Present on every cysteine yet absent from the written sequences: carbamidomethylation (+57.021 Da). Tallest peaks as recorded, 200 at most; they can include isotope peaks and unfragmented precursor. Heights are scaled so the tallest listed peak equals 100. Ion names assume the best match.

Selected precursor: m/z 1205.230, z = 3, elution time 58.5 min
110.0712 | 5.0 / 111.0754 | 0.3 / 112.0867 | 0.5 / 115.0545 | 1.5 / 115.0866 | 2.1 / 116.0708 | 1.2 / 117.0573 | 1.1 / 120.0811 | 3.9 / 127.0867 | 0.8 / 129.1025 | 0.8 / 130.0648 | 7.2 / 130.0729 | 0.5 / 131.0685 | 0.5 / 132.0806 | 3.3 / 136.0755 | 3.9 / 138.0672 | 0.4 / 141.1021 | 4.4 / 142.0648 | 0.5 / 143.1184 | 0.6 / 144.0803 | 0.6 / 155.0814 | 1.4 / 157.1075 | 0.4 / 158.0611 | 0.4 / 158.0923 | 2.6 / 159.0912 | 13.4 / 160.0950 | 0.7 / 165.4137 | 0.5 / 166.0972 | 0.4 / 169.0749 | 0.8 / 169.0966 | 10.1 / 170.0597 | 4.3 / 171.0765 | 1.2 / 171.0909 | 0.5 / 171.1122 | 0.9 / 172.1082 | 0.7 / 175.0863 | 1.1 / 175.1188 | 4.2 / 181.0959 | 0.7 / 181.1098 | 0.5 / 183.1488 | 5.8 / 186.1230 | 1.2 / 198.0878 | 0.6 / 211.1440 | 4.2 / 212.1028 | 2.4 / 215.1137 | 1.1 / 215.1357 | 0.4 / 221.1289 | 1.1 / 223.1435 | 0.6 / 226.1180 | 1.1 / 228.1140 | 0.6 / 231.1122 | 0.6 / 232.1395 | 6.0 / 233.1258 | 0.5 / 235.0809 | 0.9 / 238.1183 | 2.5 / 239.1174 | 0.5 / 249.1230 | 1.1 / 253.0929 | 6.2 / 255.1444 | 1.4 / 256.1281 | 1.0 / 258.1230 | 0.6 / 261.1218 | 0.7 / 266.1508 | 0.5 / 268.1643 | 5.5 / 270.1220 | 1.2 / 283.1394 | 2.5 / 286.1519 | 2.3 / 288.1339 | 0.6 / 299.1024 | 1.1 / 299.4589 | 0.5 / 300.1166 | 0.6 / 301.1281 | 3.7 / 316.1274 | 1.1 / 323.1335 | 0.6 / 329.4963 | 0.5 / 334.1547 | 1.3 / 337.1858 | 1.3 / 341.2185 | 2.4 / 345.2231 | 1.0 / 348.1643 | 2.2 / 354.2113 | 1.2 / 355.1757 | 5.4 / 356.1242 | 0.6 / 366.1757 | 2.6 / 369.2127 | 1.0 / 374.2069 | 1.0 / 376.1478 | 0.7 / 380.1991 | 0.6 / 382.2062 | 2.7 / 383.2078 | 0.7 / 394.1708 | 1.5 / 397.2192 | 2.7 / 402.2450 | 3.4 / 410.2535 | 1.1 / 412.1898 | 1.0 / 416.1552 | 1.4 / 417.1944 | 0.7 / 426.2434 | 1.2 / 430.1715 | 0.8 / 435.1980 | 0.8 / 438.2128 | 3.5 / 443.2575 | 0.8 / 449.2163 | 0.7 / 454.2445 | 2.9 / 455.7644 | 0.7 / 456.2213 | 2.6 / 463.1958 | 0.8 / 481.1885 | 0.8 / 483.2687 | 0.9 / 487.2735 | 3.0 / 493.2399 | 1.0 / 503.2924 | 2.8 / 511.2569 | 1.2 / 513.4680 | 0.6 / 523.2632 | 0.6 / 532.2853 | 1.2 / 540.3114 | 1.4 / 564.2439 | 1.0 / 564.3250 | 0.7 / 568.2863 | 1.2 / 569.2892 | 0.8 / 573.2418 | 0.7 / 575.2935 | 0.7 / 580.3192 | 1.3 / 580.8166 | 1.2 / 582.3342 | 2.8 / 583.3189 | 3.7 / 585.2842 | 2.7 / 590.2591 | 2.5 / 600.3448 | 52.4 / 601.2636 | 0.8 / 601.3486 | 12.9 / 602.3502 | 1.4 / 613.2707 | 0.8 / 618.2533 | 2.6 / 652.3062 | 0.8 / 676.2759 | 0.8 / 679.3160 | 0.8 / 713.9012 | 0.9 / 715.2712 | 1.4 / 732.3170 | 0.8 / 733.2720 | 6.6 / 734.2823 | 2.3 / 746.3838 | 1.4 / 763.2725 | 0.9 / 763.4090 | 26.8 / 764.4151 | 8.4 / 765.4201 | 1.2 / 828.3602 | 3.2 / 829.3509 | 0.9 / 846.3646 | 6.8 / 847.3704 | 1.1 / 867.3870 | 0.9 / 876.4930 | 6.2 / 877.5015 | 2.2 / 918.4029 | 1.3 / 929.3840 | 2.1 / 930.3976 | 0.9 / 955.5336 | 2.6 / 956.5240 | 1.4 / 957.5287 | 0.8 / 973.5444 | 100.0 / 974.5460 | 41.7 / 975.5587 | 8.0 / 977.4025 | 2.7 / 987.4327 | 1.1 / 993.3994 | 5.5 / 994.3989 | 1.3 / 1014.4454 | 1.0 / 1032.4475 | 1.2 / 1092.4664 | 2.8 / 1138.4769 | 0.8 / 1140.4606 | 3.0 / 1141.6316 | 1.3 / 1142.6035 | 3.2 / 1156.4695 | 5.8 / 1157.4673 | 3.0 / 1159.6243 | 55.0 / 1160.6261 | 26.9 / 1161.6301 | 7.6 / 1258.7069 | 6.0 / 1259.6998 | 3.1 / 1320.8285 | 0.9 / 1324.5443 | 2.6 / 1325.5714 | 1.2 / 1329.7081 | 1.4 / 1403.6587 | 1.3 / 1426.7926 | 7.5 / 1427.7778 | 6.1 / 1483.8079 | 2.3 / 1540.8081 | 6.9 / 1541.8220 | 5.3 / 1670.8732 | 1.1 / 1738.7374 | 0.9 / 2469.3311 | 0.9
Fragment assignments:
ion	m/z
y1	175.1188
y2	232.1395
y3	345.2231
y4	402.2450
y5	503.2924
y6	600.3448
y7	763.4090
y7++	382.2062
y8	876.4930
y9	973.5444
y9++	487.2735
y10	1159.6243
y10++	580.3192
y11	1258.7069
y12	1329.7081
y13	1426.7926
y13++	713.9012
y14	1483.8079
y15	1540.8081
b4	481.1885
b5	618.2533
b6	733.2720
b7	846.3646
b8	993.3994
b9	1156.4695
b11	1324.5443
y1-H2O	157.1075
y1-NH3	158.0923
y2-NH3	215.1137
y6-H2O	582.3342
y6-NH3	583.3189
y7-NH3	746.3838
y9-H2O	955.5336
y9-NH3	956.5240
y10-H2O	1141.6316
y10-NH3	1142.6035
b2-H2O	171.0765
b3-H2O	300.1166
b6-H2O	715.2712
b7-H2O	828.3602
b9-CH4SO	1092.4664
a5	590.2591
internal GP-CO	127.0867
internal PA-CO	141.1021
internal AV-CO	143.1184
internal GP	155.0814
internal PA	169.0966
internal AV	171.1122
internal PI-CO	183.1488
internal PI	211.1440
internal GGP	212.1028
internal TF-CO	221.1289
internal GPA	226.1180
internal TF-H2O	231.1122
internal YP-CO	233.1258
internal PTG-H2O	238.1183
internal TF	249.1230
internal HD	253.0929
internal PTG	256.1281
internal AW	258.1230
internal YP	261.1218
internal PAV	268.1643
internal WT-H2O	270.1220
internal GGPA	283.1394
internal VW	286.1519
internal WT	288.1339
internal YH	301.1281
internal WE	316.1274
internal FW	334.1547
internal PAW	355.1757
internal HDI	366.1757
internal PTGL	369.2127
internal PIY	374.2069
internal VWP	383.2078
internal YHD	416.1552
internal EYH	430.1715
internal PAVW	454.2445
internal PAWT	456.2213
internal FWE	463.1958
internal TFWE	564.2439
imm H	110.0712
imm R-NH3	112.0867
imm F	120.0811
imm Y	136.0755
imm W	159.0912
imm H 13C	111.0754
imm W 13C	160.0950
y10++ 13C	580.8166
y6 13C	601.3486
y6 13C2	602.3502
y7 13C	764.4151
y7 13C2	765.4201
b7 13C	847.3704
y8 13C	877.5015
y9-NH3 13C	957.5287
y9 13C	974.5460
b8 13C	994.3989
b9 13C	1157.4673
y10 13C	1160.6261
y10 13C2	1161.6301
y11 13C	1259.6998
y15 13C	1541.8220
Candidate: TSEYHDIM[Oxidation]YPAWTFWEGGPAVWPIYPTGLGR
Conf.: confident, 99%
Also possible: none
Backbone bonds with an ion: 22 of 30; Source protein: Protein O-glucosyltransferase 1 (POGLUT1, Q8NBL1); Organism: Homo sapiens; Observed mass: 3612.668 Da

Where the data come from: Sample organism: Homo sapiens. Enzymatic digestion was performed using trypsin. The fragments were produced by HCD.